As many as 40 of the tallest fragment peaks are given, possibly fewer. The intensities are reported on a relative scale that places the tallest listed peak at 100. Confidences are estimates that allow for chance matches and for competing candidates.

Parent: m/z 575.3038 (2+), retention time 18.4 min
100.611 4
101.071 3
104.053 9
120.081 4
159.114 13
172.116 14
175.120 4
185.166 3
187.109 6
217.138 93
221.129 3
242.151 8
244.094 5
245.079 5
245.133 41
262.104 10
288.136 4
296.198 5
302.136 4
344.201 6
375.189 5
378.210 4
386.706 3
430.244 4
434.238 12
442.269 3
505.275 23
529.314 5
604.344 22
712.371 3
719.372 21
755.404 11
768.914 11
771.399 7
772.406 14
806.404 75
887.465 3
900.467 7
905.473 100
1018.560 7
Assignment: MIVSDVAGTTR [0.99]
Molecular formula: C47H84N14O17S
Mass error: +6.2 ppm
Explained intensity: 75%
Protein: GTPase Der (der, Q725L9)
Protein positions: 252-262
Taxon: Nitratidesulfovibrio vulgaris
Stretches of unproven order: G8-T10
Fragment matches: {"imm M": 104.053, "VS-CO internal": 159.114, "y1": 175.120, "VS internal": 187.109, "a2": 217.138, "b2": 245.133, "VSD internal": 302.136, "b3": 344.201, "y4": 434.238, "y5": 505.275, "y6": 604.344, "y7": 719.372, "y8": 806.404, "y9-H2O": 887.465, "y9": 905.473, "y10": 1018.560}

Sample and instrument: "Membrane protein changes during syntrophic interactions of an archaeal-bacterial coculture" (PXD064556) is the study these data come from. Species in the dataset: Nitratidesulfovibrio vulgaris str. Hildenborough and Methanococcus maripaludis S2. The sample: material: whole cells; medium: CCMA medium, anaerobic, 37 °C; time: stationary phase. Enzyme: trypsin. Instrument = Orbitrap Exploris 480; fragmentation = HCD.